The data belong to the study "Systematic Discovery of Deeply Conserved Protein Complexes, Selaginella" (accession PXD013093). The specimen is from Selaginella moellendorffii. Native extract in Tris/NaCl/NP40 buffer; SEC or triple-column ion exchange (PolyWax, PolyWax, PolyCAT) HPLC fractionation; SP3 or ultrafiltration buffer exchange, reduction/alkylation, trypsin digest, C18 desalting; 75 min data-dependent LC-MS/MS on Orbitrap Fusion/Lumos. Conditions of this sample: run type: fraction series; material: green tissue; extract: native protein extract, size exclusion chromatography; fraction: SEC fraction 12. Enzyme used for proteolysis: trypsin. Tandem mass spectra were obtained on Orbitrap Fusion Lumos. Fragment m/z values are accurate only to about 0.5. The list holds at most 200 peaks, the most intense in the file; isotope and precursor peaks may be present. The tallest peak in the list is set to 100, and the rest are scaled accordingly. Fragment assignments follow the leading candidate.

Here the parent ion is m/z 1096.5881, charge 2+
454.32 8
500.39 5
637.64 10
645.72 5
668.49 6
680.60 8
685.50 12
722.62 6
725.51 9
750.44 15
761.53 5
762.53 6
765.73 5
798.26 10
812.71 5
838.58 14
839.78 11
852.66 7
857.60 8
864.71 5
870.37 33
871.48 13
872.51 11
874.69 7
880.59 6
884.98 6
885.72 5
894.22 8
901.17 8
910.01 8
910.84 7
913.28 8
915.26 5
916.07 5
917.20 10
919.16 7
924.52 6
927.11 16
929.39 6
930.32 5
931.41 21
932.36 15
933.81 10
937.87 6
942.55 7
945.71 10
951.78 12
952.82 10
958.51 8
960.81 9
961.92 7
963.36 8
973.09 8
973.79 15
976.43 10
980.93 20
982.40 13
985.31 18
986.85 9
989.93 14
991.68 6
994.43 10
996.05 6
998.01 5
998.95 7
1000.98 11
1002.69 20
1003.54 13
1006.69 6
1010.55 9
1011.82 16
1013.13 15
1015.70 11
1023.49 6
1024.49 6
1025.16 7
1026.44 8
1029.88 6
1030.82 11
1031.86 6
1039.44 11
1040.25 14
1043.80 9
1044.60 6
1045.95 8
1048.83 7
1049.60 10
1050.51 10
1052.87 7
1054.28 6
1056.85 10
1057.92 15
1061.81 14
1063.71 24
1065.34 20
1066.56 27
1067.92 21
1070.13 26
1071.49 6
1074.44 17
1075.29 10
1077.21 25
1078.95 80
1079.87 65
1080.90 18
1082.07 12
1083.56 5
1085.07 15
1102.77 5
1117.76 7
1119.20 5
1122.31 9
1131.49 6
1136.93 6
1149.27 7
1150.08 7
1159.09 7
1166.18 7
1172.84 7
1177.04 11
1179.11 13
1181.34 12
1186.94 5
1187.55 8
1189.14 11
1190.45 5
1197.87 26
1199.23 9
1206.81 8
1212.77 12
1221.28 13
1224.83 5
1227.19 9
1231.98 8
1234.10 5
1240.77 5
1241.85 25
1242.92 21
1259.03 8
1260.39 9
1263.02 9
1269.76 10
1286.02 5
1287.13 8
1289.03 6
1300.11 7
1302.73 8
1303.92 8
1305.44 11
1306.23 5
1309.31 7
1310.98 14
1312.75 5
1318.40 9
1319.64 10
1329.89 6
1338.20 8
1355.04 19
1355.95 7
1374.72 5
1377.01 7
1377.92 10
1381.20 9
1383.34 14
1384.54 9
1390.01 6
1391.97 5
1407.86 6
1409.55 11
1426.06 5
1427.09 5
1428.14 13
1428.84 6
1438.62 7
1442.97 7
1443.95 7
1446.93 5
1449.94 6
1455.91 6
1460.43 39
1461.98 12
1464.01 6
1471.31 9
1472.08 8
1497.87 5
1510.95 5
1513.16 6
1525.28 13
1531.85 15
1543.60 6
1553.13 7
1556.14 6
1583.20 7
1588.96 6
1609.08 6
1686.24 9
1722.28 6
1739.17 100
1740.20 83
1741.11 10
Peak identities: 637.64 is y5, 750.44 is y6, 991.68 is y8, 1078.95 is y9, 1241.85 is y10, 1355.04 is y11, 1513.16 is y13, 1739.17 is y15, 870.37 is y15^2, 680.60 is b7, 838.58 is b9, 951.78 is b10, 1329.89 is b13, 1442.97 is b14, 1556.14 is b15, 973.79 is y8-H2O, 1061.81 is y9-NH3, 1224.83 is y10-NH3, 933.81 is b10-H2O, 1079.87 is y9 isotope, 1242.92 is y10 isotope, 1355.95 is y11 isotope, 1443.95 is b14 isotope, 1740.20 is y15 isotope
Top candidate: VGALLPESALYSQLLEFEGR
Chance of being right: 0.90
Formula: C100H158N24O31 | Monoisotopic mass: 2191.1525 Da | Intensity explained: 26% | Bond coverage: 9 of 19 | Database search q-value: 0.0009 | Taxon: Selaginella moellendorffii | Order not fixed by the main ion series: V1-L5, P6-E7, S8-A9, E16-R20